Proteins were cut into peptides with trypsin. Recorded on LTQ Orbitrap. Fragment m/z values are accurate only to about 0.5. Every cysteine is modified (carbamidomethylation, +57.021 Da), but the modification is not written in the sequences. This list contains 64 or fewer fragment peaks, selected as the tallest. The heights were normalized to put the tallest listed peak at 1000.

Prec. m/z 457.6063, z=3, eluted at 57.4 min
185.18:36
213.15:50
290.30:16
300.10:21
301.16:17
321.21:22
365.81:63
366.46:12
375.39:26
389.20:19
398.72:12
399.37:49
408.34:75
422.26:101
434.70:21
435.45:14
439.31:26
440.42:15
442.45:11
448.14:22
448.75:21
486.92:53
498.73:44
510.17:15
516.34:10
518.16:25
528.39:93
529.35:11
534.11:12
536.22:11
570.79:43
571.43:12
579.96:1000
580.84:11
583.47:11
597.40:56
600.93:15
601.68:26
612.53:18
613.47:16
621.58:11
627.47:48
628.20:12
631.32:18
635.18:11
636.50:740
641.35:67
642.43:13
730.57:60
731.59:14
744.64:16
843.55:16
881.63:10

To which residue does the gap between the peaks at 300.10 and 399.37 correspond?
Observed difference: 99.27. Matching residue: valine (V). Residue mass: 99.07.

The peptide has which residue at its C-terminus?
K = lysine.

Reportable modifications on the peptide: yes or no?
Yes, the peptide carries a heavy SILAC label on R3 and a heavy SILAC label on K11.

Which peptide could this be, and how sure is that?
VLR[Label:13C(6)]PEELEVFK[Label:13C(6)]
Confidence: near certain, 99%

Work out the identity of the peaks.
300.10 y2, 399.37 y3, 528.39 y4, 641.35 y5, 321.21 y5(2+), 498.73 y8(2+), 579.96 y9(2+), 636.50 y10(2+), 213.15 b2, 375.39 b3, 730.57 b6, 365.81 b6(2+), 422.26 b7(2+), 486.92 b8(2+), 627.47 y10-18(2+), 185.18 a2, 529.35 y4 isotope, 642.43 y5 isotope, 731.59 b6 isotope

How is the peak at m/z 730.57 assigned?
Peak at m/z 730.57, assigned b6: the first 6 residues (VLRPEE), charge 1+.

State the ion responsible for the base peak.
mz=579.96; ion=y9(2+); description=the last 9 residues (RPEELEVFK), charge 2+

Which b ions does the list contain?
b2, b3, b6, b7 and b8.

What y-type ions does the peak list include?
y2, y3, y4, y5, y8, y9 and y10.